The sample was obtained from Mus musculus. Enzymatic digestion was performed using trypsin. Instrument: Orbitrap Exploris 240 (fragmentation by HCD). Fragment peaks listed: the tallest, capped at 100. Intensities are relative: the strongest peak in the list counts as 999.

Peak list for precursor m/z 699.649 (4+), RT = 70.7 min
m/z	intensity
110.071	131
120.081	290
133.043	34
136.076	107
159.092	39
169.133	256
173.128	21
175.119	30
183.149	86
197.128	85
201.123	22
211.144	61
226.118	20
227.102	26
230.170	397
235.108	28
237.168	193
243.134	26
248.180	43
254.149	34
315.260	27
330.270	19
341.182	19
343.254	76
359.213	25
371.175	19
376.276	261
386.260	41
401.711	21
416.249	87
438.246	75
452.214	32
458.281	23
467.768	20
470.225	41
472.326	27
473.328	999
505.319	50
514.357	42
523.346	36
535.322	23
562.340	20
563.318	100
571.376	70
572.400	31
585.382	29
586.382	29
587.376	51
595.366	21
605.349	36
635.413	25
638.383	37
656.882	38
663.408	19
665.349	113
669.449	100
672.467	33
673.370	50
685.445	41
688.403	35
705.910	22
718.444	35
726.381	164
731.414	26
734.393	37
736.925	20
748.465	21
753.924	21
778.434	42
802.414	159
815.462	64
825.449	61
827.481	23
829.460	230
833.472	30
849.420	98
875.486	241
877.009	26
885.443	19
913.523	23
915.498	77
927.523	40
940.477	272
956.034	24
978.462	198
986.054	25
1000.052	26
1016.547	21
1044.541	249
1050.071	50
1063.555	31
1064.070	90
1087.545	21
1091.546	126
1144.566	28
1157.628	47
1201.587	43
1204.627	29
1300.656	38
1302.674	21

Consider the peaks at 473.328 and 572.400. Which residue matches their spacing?
They sit 99.072 apart, and that matches valine (V) (residue mass 99.068).

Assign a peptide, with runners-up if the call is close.
(tmt)-WFYVDFGGVK(tmt)PVGSEPVPK(tmt)
How sure: high

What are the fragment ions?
{"imm(F)": 120.081, "imm(Y)": 136.076, "imm(W)": 159.092, "int. PV-CO": 169.133, "int. PV": 197.128, "int. EP": 227.102, "intact tag": 230.170, "y2(2+)": 237.168, "int. PVG": 254.149, "int. PVGS": 341.182, "y1": 376.276, "b1": 416.249, "int. PVGSE": 470.225, "y2": 473.328, "int. GVK(tmt)": 514.357, "a2": 535.322, "b2": 563.318, "int. GGVK(tmt)": 571.376, "y3": 572.400, "y4": 669.449, "b3": 726.381, "y10(2+)": 748.465, "b4": 825.449, "b10(2+)": 829.460, "b12(2+)": 927.523, "b5": 940.477, "b13(2+)": 956.034, "b15(2+)": 1064.070, "b6": 1087.545, "b7": 1144.566, "b8": 1201.587, "b9": 1300.656}

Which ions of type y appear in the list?
y1, y2, y3, y4 and y10.